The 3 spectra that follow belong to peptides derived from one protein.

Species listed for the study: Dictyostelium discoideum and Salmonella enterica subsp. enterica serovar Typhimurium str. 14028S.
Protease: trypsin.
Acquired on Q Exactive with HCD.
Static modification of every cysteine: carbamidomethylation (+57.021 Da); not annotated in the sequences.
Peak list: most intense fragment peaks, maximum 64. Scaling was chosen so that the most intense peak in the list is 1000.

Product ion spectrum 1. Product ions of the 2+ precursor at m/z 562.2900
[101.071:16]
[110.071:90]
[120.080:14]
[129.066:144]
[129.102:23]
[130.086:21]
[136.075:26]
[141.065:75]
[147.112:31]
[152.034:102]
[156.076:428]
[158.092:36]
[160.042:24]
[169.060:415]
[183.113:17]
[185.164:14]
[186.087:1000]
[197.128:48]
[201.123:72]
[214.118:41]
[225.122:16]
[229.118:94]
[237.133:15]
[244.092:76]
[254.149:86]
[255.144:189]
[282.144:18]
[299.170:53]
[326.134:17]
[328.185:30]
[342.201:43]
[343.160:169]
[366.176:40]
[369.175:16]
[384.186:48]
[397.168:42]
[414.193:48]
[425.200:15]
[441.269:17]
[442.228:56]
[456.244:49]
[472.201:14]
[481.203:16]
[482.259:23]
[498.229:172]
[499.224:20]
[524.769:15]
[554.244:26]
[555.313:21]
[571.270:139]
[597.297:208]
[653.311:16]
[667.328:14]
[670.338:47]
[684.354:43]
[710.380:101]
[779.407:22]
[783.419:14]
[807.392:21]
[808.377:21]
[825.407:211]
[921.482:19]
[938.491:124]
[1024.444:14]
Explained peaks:
156.076 y1 +H
255.144 y2 +V
384.186 y3 +E
498.229 y4 +N
597.297 y5 +V
710.380 y6 +I
825.407 y7 +D
938.491 y8 +I
186.087 b2 +GQ
299.170 b3 +I
414.193 b4 +D
237.133 y2-H2O
366.176 y3-H2O
481.203 y4-NH3
807.392 y7-H2O
808.377 y7-NH3
524.769 y9-H2O 2+
169.060 b2-NH3
282.144 b3-NH3
397.168 b4-NH3
158.092 a2
201.123 int ID-CO
214.118 int VN
229.118 int ID
244.092 int NE
328.185 int DIV
342.201 int IDI
343.160 int VNE
441.269 int IDIV
442.228 int DIVN
456.244 int IVNE
101.071 Q immonium
110.071 H immonium
Sequences that fit:
1. GQIDIVNEVH	99%

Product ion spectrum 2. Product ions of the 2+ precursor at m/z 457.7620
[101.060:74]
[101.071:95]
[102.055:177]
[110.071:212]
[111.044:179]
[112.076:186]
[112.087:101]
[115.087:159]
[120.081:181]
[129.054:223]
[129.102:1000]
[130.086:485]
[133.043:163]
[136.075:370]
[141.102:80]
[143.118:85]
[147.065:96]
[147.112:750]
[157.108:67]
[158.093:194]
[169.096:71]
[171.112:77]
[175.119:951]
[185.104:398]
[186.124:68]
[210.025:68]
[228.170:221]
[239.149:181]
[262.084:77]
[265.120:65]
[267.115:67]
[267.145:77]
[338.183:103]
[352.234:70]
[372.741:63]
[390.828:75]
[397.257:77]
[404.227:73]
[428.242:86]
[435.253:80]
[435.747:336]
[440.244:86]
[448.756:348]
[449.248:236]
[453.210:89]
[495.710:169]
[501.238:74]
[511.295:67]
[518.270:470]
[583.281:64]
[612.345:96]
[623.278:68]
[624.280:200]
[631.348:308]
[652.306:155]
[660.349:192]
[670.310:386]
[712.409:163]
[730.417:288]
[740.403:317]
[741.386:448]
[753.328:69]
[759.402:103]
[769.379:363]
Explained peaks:
175.119 y1 +R
404.227 y3 +TQ
518.270 y4 +N
631.348 y5 +I
730.417 y6 +V
185.104 b1 +[Formyl]-R
397.257 b3 +VI
511.295 b4 +N
612.345 b5 +T
740.403 b6 +Q
158.093 y1-NH3
501.238 y4-NH3
712.409 y6-H2O
267.145 b2-NH3
157.108 a1
448.756 p-H2O 2+
449.248 p-NH3 2+
101.071 Q immonium
112.087 R-NH3 immonium
Sequences that fit:
1. [Formyl]-RVINTQR	85%

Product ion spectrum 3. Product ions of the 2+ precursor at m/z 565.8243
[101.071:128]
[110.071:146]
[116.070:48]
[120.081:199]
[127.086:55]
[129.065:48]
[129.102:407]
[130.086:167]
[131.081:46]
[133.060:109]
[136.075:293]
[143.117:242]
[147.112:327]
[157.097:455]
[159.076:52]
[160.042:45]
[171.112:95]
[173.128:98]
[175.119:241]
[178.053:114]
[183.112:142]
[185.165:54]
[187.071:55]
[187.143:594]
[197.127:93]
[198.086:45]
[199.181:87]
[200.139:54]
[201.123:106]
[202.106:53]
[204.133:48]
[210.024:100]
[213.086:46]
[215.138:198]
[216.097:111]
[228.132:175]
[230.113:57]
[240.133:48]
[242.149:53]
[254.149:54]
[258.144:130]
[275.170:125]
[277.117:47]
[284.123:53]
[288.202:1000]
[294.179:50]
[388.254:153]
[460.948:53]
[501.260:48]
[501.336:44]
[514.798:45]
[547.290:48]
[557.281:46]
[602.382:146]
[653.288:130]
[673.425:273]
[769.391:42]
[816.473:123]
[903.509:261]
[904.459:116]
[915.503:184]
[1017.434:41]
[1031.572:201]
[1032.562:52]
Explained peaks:
147.112 y1 +K
275.170 y2 +Q
388.254 y3 +L
501.336 y4 +L
602.382 y5 +T
673.425 y6 +A
816.473 y7 +E[Methyl]
903.509 y8 +S
1031.572 y10 +GA
157.097 b2 +VG
228.132 b3 +A
130.086 y1-NH3
258.144 y2-NH3
129.102 a2
200.139 a3
198.086 int GAS-H2O
216.097 int GAS
101.071 Q immonium
Sequences that fit:
1. VGASE[Methyl]ATLLQK	90%

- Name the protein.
  Large ribosomal subunit protein uL10 (rplp0, P22685, Dictyostelium discoideum).

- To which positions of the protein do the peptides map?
  RVINTQR (99-105), GQIDIVNEVH (149-158), VGASEATLLQK (166-176).

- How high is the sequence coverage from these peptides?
  28 of the 305 residues, or 9%.